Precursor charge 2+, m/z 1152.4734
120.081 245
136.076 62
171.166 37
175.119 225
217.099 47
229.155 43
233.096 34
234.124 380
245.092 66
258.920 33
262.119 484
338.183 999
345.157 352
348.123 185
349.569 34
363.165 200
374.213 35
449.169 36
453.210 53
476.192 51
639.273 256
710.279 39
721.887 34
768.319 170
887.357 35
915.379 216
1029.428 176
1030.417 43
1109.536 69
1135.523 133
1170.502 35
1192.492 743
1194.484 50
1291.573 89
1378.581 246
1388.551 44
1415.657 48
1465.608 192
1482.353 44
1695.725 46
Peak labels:
m/z 175.119: y1
m/z 338.183: y2
m/z 453.210: y3
m/z 639.273: y5
m/z 768.319: y6
m/z 915.379: y7
m/z 1029.428: y8
m/z 1192.492: y9
m/z 1291.573: y10
m/z 1378.581: y11
m/z 1465.608: y12
m/z 1695.725: y14
m/z 262.119: b2
m/z 363.165: b3
m/z 710.279: b6
m/z 245.092: b2-NH3
m/z 345.157: b3-H2O
m/z 476.192: b4-H2O
m/z 234.124: a2
m/z 233.096: int TM
m/z 348.123: int TMD
m/z 449.169: int TMDT
m/z 120.081: immonium F
m/z 136.076: immonium Y
First choice: NFTMDTESSVYNFEGEDYR
Assignment confidence: secure, 99%
Molecular formula: C99H138N24O38S | Bonds covered: 15 of 18 | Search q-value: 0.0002 | Organism: Homo sapiens | Precursor neutral mass: 2302.932 Da

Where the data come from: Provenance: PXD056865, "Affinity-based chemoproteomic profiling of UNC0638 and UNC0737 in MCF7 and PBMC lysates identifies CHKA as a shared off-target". The sample was obtained from Homo sapiens. Cleaved with trypsin. Mass spectrometer used: Q Exactive. Processing: isotope clusters collapsed and converted to charge 1; other peaks left as measured.